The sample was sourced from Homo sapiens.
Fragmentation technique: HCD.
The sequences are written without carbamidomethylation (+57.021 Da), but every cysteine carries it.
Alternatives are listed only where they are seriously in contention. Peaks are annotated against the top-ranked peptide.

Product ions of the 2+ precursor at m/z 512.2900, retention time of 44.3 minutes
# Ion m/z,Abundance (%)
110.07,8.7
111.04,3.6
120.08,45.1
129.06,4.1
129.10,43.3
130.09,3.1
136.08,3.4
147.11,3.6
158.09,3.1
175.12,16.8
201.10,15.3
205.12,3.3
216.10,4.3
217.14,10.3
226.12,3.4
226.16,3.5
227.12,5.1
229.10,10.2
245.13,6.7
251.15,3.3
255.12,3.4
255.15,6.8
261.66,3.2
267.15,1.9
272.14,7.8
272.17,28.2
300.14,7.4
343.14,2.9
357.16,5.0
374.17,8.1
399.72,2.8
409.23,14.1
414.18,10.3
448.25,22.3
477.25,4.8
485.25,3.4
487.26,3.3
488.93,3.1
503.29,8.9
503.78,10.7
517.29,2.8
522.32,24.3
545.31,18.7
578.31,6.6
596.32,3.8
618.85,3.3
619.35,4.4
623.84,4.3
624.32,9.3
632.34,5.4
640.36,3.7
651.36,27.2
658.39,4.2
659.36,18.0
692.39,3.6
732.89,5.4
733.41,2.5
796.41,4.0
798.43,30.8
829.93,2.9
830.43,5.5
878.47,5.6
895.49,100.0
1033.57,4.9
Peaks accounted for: 110.07 [Imm-H] | 120.08 [Imm-F] | 158.09 [y1-NH3] | 175.12 [y1] | 217.14 [int PF-CO] | 226.16 [b2] | 245.13 [int PF] | 251.15 [int LH] | 255.15 [y2-NH3] | 261.66 [y4 2+] | 272.17 [y2] | 374.17 [int PFE] | 399.72 [y6 2+] | 409.23 [y3] | 448.25 [y7 2+] | 487.26 [int PFEL] | 503.29 [precursor-H2O 2+] | 503.78 [precursor-NH3 2+] | 522.32 [y4] | 624.32 [int PFELH] | 651.36 [y5] | 798.43 [y6] | 895.49 [y7]
First choice: KPFELHPR, probability 90%
Modified residues: none
Protein match: Tectonin beta-propeller repeat-containing protein 2 (TECPR2, O15040)
Protein positions: 266-273
Neutral mass: 1022.565 Da